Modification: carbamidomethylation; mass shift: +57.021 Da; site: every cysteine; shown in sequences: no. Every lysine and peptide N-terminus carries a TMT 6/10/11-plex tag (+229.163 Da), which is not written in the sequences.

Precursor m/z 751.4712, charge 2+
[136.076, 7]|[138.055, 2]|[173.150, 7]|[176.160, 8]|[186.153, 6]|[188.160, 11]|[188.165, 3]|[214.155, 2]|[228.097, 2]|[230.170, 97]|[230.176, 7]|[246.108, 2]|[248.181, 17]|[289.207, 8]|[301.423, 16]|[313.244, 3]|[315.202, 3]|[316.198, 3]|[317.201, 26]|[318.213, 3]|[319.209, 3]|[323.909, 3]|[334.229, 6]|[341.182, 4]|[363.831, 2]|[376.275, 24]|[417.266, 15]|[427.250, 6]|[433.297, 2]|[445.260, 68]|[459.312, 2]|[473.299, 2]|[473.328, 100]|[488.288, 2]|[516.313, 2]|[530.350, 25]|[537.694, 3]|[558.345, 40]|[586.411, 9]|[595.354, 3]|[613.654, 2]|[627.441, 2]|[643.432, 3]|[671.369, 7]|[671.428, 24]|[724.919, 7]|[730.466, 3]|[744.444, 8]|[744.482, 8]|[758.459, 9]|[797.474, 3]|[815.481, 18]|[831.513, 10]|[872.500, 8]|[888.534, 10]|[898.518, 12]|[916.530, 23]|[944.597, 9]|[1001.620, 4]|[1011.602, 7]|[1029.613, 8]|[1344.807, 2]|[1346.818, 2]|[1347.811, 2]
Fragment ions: [(376.275, "y1+"), (473.328, "y2+"), (586.411, "y3+"), (744.482, "y5+"), (831.513, "y6+"), (944.597, "y7+"), (317.201, "b1+"), (445.260, "b2+"), (558.345, "b3+"), (671.428, "b4+"), (758.459, "b5+"), (815.481, "b6+"), (916.530, "b7+"), (1029.613, "b8+"), (427.250, "b2-H2O+"), (797.474, "b6-H2O+"), (898.518, "b7-H2O+"), (1011.602, "b8-H2O+"), (289.207, "a1+"), (417.266, "a2+"), (530.350, "a3+"), (643.432, "a4+"), (730.466, "a5+"), (888.534, "a7+"), (1001.620, "a8+"), (228.097, "internal SGT-H2O"), (246.108, "internal SGT"), (230.170, "cleaved tag")]
Rank 1: SQILSGTLPK
Conf.: 60%
Other possibilities: SQLLSGTLPK - 40%

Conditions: Sample species: Mus musculus. Insoluble proteome of hippocampus from 12-month-old wild-type and N40K transgenic mice (splicing-related Alzheimer's disease model) was profiled to find protein changes in insoluble fractions. Samples were TMT-multiplexed and fractionated by basic pH reverse-phase chromatography before LC-MS/MS. Sample conditions: run type: fraction series; material: hippocampus; time: 12 months of age; extract: RIPA-insoluble fraction (8 M urea, 2% SDS); tmt mix: wild type and N40K transgenic; fraction: 28. The digesting enzyme was trypsin. Instrument = Q Exactive HF; fragmentation = HCD.